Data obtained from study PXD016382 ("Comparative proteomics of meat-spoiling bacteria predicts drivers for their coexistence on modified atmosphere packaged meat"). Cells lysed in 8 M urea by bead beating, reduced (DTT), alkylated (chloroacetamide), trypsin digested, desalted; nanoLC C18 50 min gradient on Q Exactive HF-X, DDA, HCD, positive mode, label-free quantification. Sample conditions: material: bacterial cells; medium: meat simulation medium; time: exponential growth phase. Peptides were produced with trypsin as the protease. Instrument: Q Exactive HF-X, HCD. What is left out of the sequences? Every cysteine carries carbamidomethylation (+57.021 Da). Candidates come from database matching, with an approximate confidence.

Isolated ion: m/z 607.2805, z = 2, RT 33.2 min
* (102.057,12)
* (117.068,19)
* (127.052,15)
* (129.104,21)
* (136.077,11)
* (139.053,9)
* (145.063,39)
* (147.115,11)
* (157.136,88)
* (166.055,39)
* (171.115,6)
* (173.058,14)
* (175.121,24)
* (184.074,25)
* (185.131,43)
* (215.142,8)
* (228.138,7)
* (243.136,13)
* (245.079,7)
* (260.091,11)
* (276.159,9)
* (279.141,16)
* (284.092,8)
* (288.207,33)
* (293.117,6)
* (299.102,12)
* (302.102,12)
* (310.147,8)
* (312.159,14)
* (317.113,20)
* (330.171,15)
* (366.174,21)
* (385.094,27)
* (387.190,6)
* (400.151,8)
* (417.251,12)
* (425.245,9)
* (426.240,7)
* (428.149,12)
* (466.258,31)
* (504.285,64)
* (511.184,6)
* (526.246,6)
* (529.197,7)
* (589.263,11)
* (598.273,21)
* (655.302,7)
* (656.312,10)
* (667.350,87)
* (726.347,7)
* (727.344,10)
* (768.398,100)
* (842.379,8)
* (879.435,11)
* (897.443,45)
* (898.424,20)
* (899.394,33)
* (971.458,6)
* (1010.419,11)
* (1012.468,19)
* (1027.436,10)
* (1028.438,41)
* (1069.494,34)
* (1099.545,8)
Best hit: GSGDETYSELR
Assignment confidence: confident
Mods: none | Calculated monoisotopic mass: 1212.5259 Da | Bonds covered: 9 of 10 | Measured neutral mass: 1212.546 Da | Order not shown by the fragments: G1-S2
Fragment ions: {"768.398": "y6", "667.350": "y5", "504.285": "y4", "897.443": "y7", "145.063": "b2", "1069.494": "y9", "288.207": "y2", "184.074": "b3-H2O", "175.121": "y1", "598.273": "precursor-H2O²⁺", "317.113": "b4", "1012.468": "y8", "117.068": "a2", "330.171": "internal SEL", "127.052": "b2-H2O", "173.058": "internal GD", "312.159": "internal SEL-H2O", "243.136": "internal EL", "417.251": "y3", "299.102": "b4-H2O", "102.057": "Imm-E", "302.102": "internal GDE", "428.149": "b5-H2O", "136.077": "Imm-Y", "260.091": "internal SGD", "879.435": "y7-H2O", "215.142": "internal EL-CO", "284.092": "internal GDE-H2O", "245.079": "internal DE", "529.197": "b6-H2O", "526.246": "y9-H2O²⁺"}